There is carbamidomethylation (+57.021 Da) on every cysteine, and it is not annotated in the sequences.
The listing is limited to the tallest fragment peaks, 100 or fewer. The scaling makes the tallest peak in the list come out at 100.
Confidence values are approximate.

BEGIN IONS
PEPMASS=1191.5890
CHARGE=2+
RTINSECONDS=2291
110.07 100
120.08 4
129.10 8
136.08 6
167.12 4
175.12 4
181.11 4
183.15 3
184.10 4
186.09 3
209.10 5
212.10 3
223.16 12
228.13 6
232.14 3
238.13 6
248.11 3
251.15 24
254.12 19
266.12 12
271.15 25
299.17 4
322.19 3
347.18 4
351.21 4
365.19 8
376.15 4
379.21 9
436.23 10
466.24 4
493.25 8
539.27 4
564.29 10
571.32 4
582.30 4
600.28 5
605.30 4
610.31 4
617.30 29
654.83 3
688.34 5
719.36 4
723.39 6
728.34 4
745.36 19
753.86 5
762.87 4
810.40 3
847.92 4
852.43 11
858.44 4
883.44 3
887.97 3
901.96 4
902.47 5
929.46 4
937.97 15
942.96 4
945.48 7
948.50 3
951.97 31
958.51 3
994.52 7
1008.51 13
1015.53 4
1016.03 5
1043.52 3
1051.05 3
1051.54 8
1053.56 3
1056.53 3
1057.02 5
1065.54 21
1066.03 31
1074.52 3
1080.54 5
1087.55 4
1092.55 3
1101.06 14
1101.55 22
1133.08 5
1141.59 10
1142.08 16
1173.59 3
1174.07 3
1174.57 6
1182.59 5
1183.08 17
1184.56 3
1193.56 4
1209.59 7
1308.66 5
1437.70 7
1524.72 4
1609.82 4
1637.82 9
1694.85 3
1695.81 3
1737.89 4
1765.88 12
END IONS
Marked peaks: y5 at 617.30, y6 at 688.34, y7 at 745.36, y8 at 858.44, y9 at 945.48, y10 at 1074.52, y11 at 1173.59, y19++ at 1056.53, b2 at 271.15, b5 at 539.27, b6 at 610.31, b7 at 723.39, b8 at 852.43, b9 at 1080.54, b10 at 1209.59, b10++ at 605.30, b11 at 1308.66, b11++ at 654.83, b12 at 1437.70, b12++ at 719.36, b13 at 1524.72, b13++ at 762.87, b14 at 1637.82, b15 at 1694.85, b15++ at 847.92, b16 at 1765.88, b16++ at 883.44, b17++ at 951.97, b18++ at 1008.51, b19++ at 1065.54, b20++ at 1101.06, y5-NH3 at 600.28, y7-NH3 at 728.34, b2-NH3 at 254.12, b13-H2O++ at 753.86, b14-H2O++ at 810.40, b17-H2O++ at 942.96, b19-NH3++ at 1057.02, b20-NH3++ at 1092.55, a14 at 1609.82, a16 at 1737.89, precursor-H2O++ at 1182.59, precursor-NH3++ at 1183.08, internal-AH-CO at 181.11, internal-NA at 186.09, internal-AH at 209.10, internal-HL-CO at 223.16, internal-LN at 228.13, internal-HL at 251.15, internal-GAH at 266.12, internal-NAL at 299.17, internal-AHL at 322.19, internal-HLN at 365.19, internal-IGAH at 379.21, internal-AHLN at 436.23, imm. H at 110.07, imm. Y at 136.08, b19++ 13C at 1066.03, b20++ 13C at 1101.55
Putative peptide: NRPGNALEK(succ)EVESIGAHLNAY
Reliability: 90%
Modifications: succinylation on K9 | Formula: C102H160N30O36 | Calculated monoisotopic mass: 2381.1612 Da | Cleavages seen: 17 of 20 | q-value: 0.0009 | Protein: Cytochrome b-c1 complex subunit 1, mitochondrial (Uqcrc1, Q9CZ13) | Taxon: Mus musculus | Precursor neutral mass: 2381.163 Da | Peptide ends: one end was not made by the enzyme | Residues whose order the peaks leave open: N1-R2, P3-N5

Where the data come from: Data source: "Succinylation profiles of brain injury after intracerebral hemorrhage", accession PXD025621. Sample from Mus musculus. Sample details: strain: C57BL/6; material: brain tissue; treatment: sham (saline injection); time: 3 days after surgery; extract: succinyllysine-enriched peptides. Proteolytic enzyme: trypsin. Fragmentation: HCD; instrument: Q Exactive HF.